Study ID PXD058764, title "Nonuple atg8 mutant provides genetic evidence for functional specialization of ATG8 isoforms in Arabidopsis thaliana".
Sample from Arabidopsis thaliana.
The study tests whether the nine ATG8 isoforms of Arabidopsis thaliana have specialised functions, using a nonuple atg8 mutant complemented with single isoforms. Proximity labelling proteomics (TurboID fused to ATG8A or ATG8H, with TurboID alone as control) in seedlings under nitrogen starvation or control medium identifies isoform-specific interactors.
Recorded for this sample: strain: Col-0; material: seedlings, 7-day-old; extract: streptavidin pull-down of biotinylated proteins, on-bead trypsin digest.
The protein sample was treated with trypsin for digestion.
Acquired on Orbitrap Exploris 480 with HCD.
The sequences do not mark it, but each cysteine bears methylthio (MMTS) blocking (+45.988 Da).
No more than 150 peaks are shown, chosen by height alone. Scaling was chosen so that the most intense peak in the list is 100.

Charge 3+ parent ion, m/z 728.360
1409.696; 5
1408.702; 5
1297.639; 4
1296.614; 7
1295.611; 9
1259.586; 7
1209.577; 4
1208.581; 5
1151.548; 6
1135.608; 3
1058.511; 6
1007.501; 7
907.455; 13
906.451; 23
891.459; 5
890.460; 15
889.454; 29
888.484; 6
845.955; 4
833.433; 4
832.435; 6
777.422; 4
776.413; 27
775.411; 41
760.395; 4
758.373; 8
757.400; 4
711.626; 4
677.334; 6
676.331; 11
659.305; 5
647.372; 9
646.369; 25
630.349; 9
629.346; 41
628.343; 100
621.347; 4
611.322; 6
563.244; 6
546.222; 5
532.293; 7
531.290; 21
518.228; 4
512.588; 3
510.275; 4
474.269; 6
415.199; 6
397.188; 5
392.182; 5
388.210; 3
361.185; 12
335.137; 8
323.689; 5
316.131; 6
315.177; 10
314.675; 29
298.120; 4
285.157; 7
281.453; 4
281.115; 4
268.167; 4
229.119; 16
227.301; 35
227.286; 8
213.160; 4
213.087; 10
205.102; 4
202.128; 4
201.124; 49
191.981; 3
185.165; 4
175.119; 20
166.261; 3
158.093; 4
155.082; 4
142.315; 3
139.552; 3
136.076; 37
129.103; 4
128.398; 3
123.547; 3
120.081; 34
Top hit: DLYGNIVLSGGSTMFPGIADR
Probability correct: 90%
Calculated mass: 2182.0729 Da; Explained intensity: 70%; Bond coverage: 16 of 20; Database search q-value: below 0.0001; Precursor neutral mass: 2182.058 Da; Order not shown by the fragments: D1-L2, G4-N5, G11-S12, A19-D20
Peak annotations:
120.081	immonium F
136.076	immonium Y
155.082	internal PG
158.093	y(1)-NH3
175.119	y(1)
185.165	internal IV-CO
201.124	a(2)
202.128	a(2) isotope
213.160	internal IV
229.119	b(2)
268.167	internal PGI
285.157	internal GNI
314.675	y(6) 2+
315.177	y(6) 2+ isotope
335.137	internal YGN
361.185	y(3)
388.210	y(7) 2+
392.182	b(3)
474.269	y(4)
531.290	y(5)
532.293	y(5) isotope
546.222	b(5)-NH3
563.244	b(5)
611.322	y(6)-NH3
628.343	y(6)
629.346	y(6) isotope
630.349	y(6) 2nd isotope
659.305	b(6)-NH3
676.331	b(6)
677.334	b(6) isotope
758.373	b(7)-NH3
775.411	b(7)
776.413	b(7) isotope
777.422	b(7) 2nd isotope
888.484	b(8)
906.451	y(8)
907.455	y(8) isotope
1007.501	y(9)
1151.548	y(11)
1208.581	y(12)
1209.577	y(12) isotope
1295.611	y(13)
1296.614	y(13) isotope